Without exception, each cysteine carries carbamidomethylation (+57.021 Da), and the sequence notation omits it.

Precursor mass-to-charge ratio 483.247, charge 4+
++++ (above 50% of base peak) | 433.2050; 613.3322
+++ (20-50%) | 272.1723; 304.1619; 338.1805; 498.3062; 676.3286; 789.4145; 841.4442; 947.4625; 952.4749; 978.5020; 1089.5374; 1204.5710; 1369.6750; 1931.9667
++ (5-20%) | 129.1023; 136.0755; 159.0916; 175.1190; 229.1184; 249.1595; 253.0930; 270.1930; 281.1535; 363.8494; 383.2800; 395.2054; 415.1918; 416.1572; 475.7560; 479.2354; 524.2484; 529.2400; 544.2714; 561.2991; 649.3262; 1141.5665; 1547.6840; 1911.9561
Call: RIIDDLDHYIDKEER [high, 99%]
Monoisotopic mass: 1928.9592 Da
Explained intensity: 77%
Bond coverage: 13 of 14
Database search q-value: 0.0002
Protein match: procollagen-proline 4-dioxygenase (LOC113497383, A0A7E5VX81)
Location: 43-57
Taxon: Trichoplusia ni
Measured neutral mass: 1928.959 Da
Fragment annotation:
m/z 136.0755: imm. Y
m/z 175.1190: y1+
m/z 229.1184: int. ID
m/z 253.0930: int. DH
m/z 270.1930: b2+
m/z 281.1535: y4++
m/z 304.1619: y2+
m/z 363.8494: y8+++
m/z 383.2800: b3+
m/z 395.2054: y6++
m/z 415.1918: y3-H2O+
m/z 416.1572: int. DHY
m/z 433.2050: y3+
m/z 498.3062: b4+
m/z 529.2400: int. LDHY
m/z 544.2714: y4-NH3+
m/z 561.2991: y4+
m/z 613.3322: b5+
m/z 676.3286: y5+
m/z 789.4145: y6+
m/z 841.4442: b7+
m/z 952.4749: y7+
m/z 978.5020: b8+
m/z 1089.5374: y8+
m/z 1141.5665: b9+
m/z 1204.5710: y9+
m/z 1369.6750: b11+
m/z 1547.6840: y12+

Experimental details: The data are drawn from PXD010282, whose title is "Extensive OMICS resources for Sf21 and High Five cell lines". Species listed for the study: Spodoptera frugiperda and Trichoplusia ni. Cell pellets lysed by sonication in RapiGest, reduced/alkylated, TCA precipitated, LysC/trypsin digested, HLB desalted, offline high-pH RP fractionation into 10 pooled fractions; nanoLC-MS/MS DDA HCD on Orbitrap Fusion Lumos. Sample details: strain: High Five; material: cells; extract: tryptic peptides, high pH reversed-phase prefractionated; method: MaxQuant Andromeda peak list, HCD FTMS. Proteins were proteolysed with trypsin. Note that fragments of known charge are reported as if singly charged.